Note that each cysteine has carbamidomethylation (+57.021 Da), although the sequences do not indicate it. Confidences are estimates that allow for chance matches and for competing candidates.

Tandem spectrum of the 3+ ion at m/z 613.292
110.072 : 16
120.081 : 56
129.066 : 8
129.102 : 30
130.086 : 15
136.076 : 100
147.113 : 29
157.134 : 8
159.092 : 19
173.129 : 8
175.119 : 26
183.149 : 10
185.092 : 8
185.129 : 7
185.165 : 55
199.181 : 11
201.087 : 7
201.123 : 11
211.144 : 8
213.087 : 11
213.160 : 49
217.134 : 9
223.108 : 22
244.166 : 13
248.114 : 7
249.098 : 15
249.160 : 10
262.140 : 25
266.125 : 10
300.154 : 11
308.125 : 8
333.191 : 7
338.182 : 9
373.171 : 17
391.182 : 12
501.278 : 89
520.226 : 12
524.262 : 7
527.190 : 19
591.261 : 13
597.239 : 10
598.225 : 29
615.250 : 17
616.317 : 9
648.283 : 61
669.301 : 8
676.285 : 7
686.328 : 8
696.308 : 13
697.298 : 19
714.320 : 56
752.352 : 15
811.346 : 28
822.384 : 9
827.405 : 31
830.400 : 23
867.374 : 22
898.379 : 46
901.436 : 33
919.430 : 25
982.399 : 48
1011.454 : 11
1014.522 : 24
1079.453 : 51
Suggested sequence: QHYDAVLLSYGAEEDK
Est. probability: 99%
Modified residues: none | Molecular formula: C81H120N20O29 | Explained intensity: 58% | Backbone bonds with an ion: 12 of 15 | Residues whose order the peaks leave open: Q1-H2, Y3-A5
Fragment assignments: 147.113 y1; 262.140 y2; 391.182 y3; 520.226 y4; 591.261 y5; 648.283 y6; 811.346 y7; 898.379 y8; 1011.454 y9; 266.125 b2; 615.250 b5; 714.320 b6; 827.405 b7; 129.102 y1-H2O; 130.086 y1-NH3; 373.171 y3-H2O; 248.114 b2-H2O; 249.098 b2-NH3; 527.190 b4-NH3; 597.239 b5-H2O; 598.225 b5-NH3; 696.308 b6-H2O; 697.298 b6-NH3; 686.328 a6; 919.430 prec++; 129.066 int. GA; 173.129 int. LS-CO; 185.165 int. VL-CO; 201.087 int. AE; 201.123 int. LS; 213.160 int. VL; 308.125 int. SYG; 110.072 immonium H; 136.076 immonium Y

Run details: The study's record names Spodoptera frugiperda and Trichoplusia ni. Recorded for this sample: strain: Sf21; material: cells; extract: tryptic peptides, high pH reversed-phase prefractionated; method: MaxQuant Andromeda peak list, HCD FTMS. Enzyme: trypsin. Fragments with a clear isotope pattern were recalculated as singly charged ions.